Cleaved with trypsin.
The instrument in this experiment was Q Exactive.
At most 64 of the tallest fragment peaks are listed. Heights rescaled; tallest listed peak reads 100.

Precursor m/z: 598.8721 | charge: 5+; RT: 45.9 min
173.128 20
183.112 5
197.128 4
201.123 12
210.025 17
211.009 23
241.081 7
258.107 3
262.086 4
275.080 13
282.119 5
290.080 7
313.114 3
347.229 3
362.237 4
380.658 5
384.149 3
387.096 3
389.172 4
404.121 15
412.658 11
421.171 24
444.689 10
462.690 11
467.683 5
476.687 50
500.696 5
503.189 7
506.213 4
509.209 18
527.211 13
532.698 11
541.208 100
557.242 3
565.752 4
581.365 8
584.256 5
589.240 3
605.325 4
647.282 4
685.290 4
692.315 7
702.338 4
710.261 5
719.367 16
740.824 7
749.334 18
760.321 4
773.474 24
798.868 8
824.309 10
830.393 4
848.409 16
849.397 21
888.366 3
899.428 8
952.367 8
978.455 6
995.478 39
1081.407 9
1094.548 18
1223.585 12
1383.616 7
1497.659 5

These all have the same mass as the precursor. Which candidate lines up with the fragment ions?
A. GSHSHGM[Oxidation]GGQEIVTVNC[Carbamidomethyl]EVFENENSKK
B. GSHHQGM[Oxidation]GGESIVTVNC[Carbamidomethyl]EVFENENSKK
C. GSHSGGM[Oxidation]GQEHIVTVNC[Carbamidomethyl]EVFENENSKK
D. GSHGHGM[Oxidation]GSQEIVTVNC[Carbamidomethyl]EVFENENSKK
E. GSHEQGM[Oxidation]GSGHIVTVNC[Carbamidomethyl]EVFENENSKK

Answer: A, GSHSHGM[Oxidation]GGQEIVTVNC[Carbamidomethyl]EVFENENSKK. Compare the matched b and y ions: 24 for A, 18 for B, 18 for C, 22 for D and 18 for E.

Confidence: 0.99
Assigned peaks: y3 +SKK 362.237, y5 +EN 605.325, y6 +N 719.367, y7 +E 848.409, y8 +F 995.478, y9 +V 1094.548, y10 +E 1223.585, y11 +C[Carbamidomethyl] 1383.616, y11^2 692.315, y12 +N 1497.659, y12^2 749.334, y13^2 +V 798.868, y14^2 +T 849.397, b3 +GSH 282.119, b5 +SH 506.213, b7 +GM[Oxidation] 710.261, b8^2 +G 384.149, b9 +G 824.309, b9^2 412.658, b10 +Q 952.367, b10^2 476.687, b11 +E 1081.407, b11^2 541.208, b13^2 +IV 647.282, y6-NH3 702.338, y7-H2O 830.393, y12-NH3^2 740.824, b10-CH4SO 888.366, b10-H2O^2 467.683, b11-NH3^2 532.698, b12-NH3^2 589.240, internal VT-CO 173.128, internal VT-H2O 183.112, internal VT 201.123, internal QE 258.107, internal GM[Oxidation]G 262.086, internal NC[Carbamidomethyl] 275.080, internal C[Carbamidomethyl]E 290.080, internal NC[Carbamidomethyl]E 404.121, internal VNC[Carbamidomethyl]E 503.189